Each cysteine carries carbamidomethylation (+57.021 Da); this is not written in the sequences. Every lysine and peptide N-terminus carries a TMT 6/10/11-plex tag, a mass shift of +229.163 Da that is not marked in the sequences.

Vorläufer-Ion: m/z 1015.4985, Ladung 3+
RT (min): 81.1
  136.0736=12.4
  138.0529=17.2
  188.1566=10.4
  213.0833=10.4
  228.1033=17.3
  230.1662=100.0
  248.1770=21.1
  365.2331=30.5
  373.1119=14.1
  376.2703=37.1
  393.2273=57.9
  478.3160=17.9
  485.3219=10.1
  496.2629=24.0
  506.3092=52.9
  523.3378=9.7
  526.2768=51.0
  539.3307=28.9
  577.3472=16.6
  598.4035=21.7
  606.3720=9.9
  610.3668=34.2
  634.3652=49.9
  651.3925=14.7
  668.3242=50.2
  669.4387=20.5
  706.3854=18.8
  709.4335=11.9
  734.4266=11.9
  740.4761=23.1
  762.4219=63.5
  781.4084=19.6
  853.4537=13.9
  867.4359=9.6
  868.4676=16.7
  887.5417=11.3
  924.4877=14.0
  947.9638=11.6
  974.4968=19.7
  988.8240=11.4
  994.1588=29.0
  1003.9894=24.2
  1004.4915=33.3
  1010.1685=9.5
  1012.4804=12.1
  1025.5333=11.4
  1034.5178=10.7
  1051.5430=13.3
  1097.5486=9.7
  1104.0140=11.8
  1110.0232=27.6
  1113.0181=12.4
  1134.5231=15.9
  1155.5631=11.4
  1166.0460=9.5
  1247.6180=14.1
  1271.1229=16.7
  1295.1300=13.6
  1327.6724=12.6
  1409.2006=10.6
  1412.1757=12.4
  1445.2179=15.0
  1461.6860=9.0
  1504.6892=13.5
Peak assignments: y6 (668.3242) | y7 +L (781.4084) | y9 +NR (1051.5430) | y9++ (526.2768) | b1 +Y (393.2273) | b2 +L (506.3092) | b3 +Q (634.3652) | b4 +Q (762.4219) | b6 +PD (974.4968) | b7 +C (1134.5231) | b8 +L (1247.6180) | y9-NH3 (1034.5178) | a1 (365.2331) | a2 (478.3160) | a3 (606.3720) | a4 (734.4266) | parent-CH4SO+++ (994.1588) | internal-PDC (373.1119) | imm. Y (136.0736) | cleaved tag (230.1662)
Proposed peptide: YLQQPDCLLVGTNM(ox)DNRLPLEN(-nh3)GR
Conf.: 35%
Close rivals: another sequence or form, 65%

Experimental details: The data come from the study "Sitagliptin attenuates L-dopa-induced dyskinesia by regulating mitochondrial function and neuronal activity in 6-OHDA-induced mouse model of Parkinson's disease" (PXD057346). The sample comes from Mus musculus. Sample details: run type: fraction series; material: striatum; mixed conditions: vehicle + L-dopa and sitagliptin + L-dopa; fraction: fraction 01. Proteins were digested with trypsin. Spectra were acquired by HCD fragmentation; the instrument was Orbitrap Exploris 240.